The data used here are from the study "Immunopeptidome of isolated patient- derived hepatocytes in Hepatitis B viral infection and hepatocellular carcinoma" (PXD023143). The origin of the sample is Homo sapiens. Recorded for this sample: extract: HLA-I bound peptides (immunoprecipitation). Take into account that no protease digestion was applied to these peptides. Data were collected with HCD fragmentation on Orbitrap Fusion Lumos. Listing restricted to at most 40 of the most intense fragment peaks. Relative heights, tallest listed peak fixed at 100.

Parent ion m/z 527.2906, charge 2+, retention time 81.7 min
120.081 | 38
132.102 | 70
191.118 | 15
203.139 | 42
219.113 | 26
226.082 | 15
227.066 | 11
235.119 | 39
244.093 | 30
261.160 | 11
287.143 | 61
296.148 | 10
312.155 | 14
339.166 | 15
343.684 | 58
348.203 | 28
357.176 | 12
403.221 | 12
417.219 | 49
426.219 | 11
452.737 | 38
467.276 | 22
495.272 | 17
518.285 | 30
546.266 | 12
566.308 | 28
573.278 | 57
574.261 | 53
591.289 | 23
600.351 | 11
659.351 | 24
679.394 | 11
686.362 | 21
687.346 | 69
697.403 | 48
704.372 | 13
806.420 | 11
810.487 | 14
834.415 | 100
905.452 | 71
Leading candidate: QDIPHIFAL (confident, 99%)
Modifications: none
Backbone bonds with an ion: 7 of 8
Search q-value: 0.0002
Protein: Prolow-density lipoprotein receptor-related protein 1 (LRP1, Q07954)
Protein positions: 3229-3237
Organism: Homo sapiens
Precursor neutral mass: 1052.567 Da
Marked peaks:
120.081 immonium F
132.102 y1
191.118 int(FA-CO)
203.139 y2
219.113 int(FA)
226.082 b2-H2O
227.066 b2-NH3
235.119 int(PH)
244.093 b2
261.160 int(IF)
287.143 b5-H2O++
296.148 b5++
339.166 b3-H2O
343.684 b6-H2O++
348.203 int(IPH)
357.176 b3
417.219 b7-H2O++
426.219 b7++
452.737 b8-H2O++
495.272 int(PHIF)
518.285 precursor-H2O++
566.308 int(PHIFA)
573.278 b5-H2O
574.261 b5-NH3
591.289 b5
600.351 y5
686.362 b6-H2O
687.346 b6-NH3
697.403 y6
704.372 b6
810.487 y7
834.415 b7-NH3
905.452 b8-NH3